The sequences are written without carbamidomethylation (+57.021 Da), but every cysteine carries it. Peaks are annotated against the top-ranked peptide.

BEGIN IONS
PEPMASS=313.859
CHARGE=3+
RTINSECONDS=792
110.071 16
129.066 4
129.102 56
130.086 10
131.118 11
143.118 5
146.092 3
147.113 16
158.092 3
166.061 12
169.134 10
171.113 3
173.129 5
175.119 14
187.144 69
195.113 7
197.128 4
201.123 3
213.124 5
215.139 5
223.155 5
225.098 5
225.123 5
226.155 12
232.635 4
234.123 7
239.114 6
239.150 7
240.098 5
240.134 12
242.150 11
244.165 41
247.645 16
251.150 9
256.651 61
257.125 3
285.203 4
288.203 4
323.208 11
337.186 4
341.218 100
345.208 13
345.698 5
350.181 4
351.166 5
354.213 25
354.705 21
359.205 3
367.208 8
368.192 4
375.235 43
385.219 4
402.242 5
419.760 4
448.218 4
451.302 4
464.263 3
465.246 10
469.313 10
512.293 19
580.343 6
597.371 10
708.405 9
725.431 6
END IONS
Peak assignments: 341.218: y3, 187.144: a2, 129.102: y1-H2O, 244.165: y2, 354.213: QKP internal, 354.705: y6-NH3++, 147.113: y1, 226.155: y2-H2O, 323.208: y3-H2O, 469.313: y4, 130.086: y1-NH3, 597.371: y5, 708.405: y6-NH3, 580.343: y5-NH3, 725.431: y6, 215.139: b2, 419.760: y7++, 385.219: QQK internal, 197.128: b2-H2O, 451.302: y4-H2O, 171.113: y3++
First choice: TLQQKPPK (confidence 0.99)
Modifications: none
Calculated mass: 938.5549 Da
Matched intensity: 52%
Cleavages seen: 7 of 7
Measured neutral mass: 938.555 Da
Residues the ladder does not order: none

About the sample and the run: The sample under study is from Homo sapiens. Experimental condition: clinical group: histologically normal; time: adult; material: adrenal gland; extract: SDS-PAGE gel protein fractionation; method: gel fractionation, LTQ Orbitrap Elite; fraction: 09. Proteins were digested with trypsin. Fragmentation by HCD.